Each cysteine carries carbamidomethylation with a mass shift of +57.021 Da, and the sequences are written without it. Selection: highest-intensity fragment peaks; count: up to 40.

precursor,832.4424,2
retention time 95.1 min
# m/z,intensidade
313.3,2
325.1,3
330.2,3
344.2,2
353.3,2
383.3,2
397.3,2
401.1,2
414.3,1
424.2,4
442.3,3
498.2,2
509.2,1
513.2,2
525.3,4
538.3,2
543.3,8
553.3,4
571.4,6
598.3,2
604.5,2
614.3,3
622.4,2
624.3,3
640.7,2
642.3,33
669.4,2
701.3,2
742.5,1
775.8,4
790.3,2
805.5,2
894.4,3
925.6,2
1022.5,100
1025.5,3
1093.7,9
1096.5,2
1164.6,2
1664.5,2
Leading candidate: VAEEAAAPPSPDAIVAR, fairly confident, 90%
Modifications: none
Chemical formula: C72H118N20O25
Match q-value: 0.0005
Neutral mass: 1662.870 Da
Annotated peaks:
a4	401.1
a6	543.3
b6-H2O	553.3
b6	571.4
a7	614.3
b7-H2O	624.3
b7	642.3
y10	1022.5
y11	1093.7
y12	1164.6

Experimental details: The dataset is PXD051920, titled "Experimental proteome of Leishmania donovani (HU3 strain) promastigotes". The sample originates from Leishmania donovani. Mid-log promastigotes lysed in SDS/urea buffer; S-Trap trypsin digestion or short-run SDS-PAGE in-gel digestion with trypsin or chymotrypsin; C18 desalting; nanoLC (180 min gradient, C18) on LTQ-Orbitrap Velos Pro, top-20 DDA with dynamic exclusion. Sample details: strain: HU3; material: promastigote cells; time: mid-logarithmic growth phase; medium: RPMI with 10% fetal bovine serum and hemin. Peptides were produced with trypsin as the protease. Instrument of acquisition: LTQ Orbitrap Velos. Low-resolution MS/MS; allow 0.5 m/z on fragment masses.